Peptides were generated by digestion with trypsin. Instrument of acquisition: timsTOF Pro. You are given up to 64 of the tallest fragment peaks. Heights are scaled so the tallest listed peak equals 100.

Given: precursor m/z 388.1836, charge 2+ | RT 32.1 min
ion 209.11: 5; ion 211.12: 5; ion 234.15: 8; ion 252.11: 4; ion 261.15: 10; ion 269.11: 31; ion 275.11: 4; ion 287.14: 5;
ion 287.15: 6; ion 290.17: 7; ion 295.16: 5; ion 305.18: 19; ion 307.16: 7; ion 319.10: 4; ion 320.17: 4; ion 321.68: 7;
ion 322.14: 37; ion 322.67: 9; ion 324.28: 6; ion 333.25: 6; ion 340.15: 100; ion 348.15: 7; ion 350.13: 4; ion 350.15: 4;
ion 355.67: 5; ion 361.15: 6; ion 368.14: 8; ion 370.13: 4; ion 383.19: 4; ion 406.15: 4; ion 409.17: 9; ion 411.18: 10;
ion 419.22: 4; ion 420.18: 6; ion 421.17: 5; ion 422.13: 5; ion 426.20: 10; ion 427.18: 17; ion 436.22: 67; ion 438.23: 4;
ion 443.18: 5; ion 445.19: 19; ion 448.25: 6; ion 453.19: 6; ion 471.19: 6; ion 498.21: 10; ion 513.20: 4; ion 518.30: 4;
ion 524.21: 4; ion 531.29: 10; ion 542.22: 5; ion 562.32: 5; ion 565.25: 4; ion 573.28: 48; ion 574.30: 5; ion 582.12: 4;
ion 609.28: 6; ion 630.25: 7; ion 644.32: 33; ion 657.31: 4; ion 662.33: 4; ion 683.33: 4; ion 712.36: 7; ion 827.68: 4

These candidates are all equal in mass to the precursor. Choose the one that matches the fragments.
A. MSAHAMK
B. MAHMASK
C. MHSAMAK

Chosen: B (MAHMASK).

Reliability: 0.95
Identified fragments:
y2	234.15
int. HM	269.11
y5++	287.14
y3	305.18
b3-H2O	322.14
y6++	322.67
b3	340.15
int. AHMA	411.18
int. HMAS	427.18
y4	436.22
b4	471.19
b5-H2O	524.21
b5	542.22
y5	573.28
y6	644.32